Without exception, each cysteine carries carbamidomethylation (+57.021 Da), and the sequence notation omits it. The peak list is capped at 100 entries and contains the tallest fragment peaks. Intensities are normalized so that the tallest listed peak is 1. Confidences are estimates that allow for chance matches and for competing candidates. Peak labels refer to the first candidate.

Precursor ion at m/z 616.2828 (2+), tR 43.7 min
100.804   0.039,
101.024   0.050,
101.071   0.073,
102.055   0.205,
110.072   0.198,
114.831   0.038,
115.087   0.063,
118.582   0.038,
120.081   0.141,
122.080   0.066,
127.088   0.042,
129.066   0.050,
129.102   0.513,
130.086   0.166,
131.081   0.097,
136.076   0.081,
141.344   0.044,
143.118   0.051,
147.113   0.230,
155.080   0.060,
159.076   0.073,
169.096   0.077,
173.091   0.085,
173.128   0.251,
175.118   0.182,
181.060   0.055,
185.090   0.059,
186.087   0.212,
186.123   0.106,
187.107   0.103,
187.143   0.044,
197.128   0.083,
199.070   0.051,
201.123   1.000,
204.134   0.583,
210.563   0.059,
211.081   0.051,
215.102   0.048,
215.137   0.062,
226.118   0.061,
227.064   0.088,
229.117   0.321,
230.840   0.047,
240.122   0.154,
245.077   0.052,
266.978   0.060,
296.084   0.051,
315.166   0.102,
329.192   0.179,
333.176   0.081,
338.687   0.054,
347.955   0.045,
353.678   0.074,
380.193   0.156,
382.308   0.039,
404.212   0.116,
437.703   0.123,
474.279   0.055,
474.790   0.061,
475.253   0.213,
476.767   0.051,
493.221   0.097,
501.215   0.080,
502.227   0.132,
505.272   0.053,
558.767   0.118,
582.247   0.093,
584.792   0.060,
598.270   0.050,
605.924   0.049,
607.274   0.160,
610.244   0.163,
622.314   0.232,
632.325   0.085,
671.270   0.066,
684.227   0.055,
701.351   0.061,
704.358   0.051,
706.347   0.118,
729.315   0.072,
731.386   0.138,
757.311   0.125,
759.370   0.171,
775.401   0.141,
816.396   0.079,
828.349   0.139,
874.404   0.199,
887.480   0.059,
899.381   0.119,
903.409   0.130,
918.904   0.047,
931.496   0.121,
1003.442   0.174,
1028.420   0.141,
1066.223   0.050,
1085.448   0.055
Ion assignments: {"y1 +K": 147.113, "y2 +G": 204.134, "y3 +E": 333.176, "y4 +A": 404.212, "y5 +A": 475.253, "y6 +F": 622.314, "y7 +H": 759.370, "y7^2": 380.193, "y8 +D": 874.404, "y8^2": 437.703, "y9 +E": 1003.442, "y9^2": 502.227, "y10^2 +L": 558.767, "b2 +DL": 229.117, "b5 +EDH": 610.244, "b6 +F": 757.311, "b7 +A": 828.349, "b8 +A": 899.381, "b9 +E": 1028.420, "b10 +G": 1085.448, "y1-H2O": 129.102, "y1-NH3": 130.086, "y2-H2O": 186.123, "y2-NH3": 187.107, "y3-H2O": 315.166, "y9-H2O^2": 493.221, "a2": 201.123, "a5": 582.247, "a6": 729.315, "p-H2O^2": 607.274, "int(ED-H2O)": 227.064, "int(ED)": 245.077, "E immonium": 102.055, "H immonium": 110.072, "F immonium": 120.081}
Candidates:
1) DLEDHFAAEGK (0.99)
Monoisotopic mass: 1230.5517 Da | Precursor mass error: -0.5 ppm | Cleavages seen: 10 of 10 | Protein match: RRM domain-containing protein (Mp_3g15540, A0AAF6B149) | Protein positions: 56-66 | Measured neutral mass: 1230.551 Da | Residues whose order the peaks leave open: none

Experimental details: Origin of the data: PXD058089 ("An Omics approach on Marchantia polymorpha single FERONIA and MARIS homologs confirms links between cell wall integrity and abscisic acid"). The material is from Marchantia polymorpha. The sample: run type: fraction series; material: thallus with rhizoids; pooled conditions: Tak-1, Tak-2, Mpfer-1, Mpmri-1; extract: strong cation exchange fractionation; fraction: SCX fraction 6. The digestion used trypsin. MS/MS on Q Exactive Plus, fragmentation by HCD.